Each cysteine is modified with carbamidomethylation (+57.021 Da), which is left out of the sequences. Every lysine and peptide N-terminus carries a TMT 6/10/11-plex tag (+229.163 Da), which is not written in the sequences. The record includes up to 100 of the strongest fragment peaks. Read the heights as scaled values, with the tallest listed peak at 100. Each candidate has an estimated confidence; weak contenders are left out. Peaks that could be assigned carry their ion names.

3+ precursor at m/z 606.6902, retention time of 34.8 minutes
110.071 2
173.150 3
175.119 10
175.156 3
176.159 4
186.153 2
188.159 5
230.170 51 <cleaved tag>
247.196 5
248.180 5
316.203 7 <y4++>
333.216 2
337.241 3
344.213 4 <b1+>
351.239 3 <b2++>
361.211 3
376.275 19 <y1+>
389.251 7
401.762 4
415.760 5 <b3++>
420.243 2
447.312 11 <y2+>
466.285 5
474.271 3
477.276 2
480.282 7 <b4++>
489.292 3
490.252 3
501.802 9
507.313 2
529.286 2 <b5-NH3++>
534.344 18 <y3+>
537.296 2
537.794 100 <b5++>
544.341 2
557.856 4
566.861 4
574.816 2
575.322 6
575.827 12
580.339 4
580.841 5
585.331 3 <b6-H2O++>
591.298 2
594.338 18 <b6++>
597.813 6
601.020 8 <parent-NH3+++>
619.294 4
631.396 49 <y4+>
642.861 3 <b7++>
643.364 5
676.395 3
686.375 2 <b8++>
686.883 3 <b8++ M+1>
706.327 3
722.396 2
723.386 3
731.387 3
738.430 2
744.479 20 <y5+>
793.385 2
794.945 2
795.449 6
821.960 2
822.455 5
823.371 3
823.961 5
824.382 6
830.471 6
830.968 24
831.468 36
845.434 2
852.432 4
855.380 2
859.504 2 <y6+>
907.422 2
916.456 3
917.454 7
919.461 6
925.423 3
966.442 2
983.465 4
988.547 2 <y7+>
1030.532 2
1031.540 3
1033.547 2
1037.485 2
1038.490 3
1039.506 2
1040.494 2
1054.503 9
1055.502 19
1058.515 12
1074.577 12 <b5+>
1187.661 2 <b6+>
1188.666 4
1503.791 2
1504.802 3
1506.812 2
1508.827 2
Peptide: NKEEDLPSAK (confidence 99%)
Modified residues: only the fixed ones; Theoretical neutral mass: 1817.0503 Da; Mass error: -0.8 ppm; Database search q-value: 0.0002; Protein match: Endoplasmic reticulum lectin 1 (Erlec1, Q8VEH8); Location: 291-300; Observed mass: 1817.049 Da; Residues whose order the peaks leave open: none

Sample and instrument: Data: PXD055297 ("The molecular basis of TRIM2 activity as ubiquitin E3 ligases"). Organisms in this study: Homo sapiens and Mus musculus. Conditions of this sample: method: TMT isobaric labelling, high pH reversed-phase fractionation, nanoLC-MS/MS DDA; fraction: fraction 10. Peptides were produced with trypsin as the protease. Fragmentation used: HCD.